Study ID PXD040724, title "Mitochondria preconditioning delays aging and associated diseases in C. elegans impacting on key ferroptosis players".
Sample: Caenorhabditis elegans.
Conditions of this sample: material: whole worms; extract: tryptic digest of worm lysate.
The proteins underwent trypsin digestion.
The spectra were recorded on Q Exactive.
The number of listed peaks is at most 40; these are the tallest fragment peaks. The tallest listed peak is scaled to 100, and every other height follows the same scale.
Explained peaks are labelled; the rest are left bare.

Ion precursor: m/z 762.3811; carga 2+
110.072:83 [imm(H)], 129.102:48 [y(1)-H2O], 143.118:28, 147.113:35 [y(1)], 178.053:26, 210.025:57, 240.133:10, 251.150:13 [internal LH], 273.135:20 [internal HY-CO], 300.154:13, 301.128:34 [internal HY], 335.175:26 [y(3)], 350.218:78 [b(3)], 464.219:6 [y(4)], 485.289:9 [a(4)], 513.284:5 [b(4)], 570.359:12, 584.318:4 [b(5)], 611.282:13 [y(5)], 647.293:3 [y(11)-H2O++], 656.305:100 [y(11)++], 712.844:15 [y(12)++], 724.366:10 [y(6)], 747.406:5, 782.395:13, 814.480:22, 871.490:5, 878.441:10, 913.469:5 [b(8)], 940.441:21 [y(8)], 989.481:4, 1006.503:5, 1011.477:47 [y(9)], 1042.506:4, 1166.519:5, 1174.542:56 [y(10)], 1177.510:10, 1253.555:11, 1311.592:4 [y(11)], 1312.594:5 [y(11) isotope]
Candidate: VLHYASELFEGMK (prob. 99%)
Molecular formula: C70H106N16O20S
Calculated monoisotopic mass: 1522.7490 Da
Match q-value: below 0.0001
Protein: Branched-chain-amino-acid aminotransferase, cytosolic (bcat-1, P54688)
Location: 110-122
Organism: Caenorhabditis elegans
Observed mass: 1522.748 Da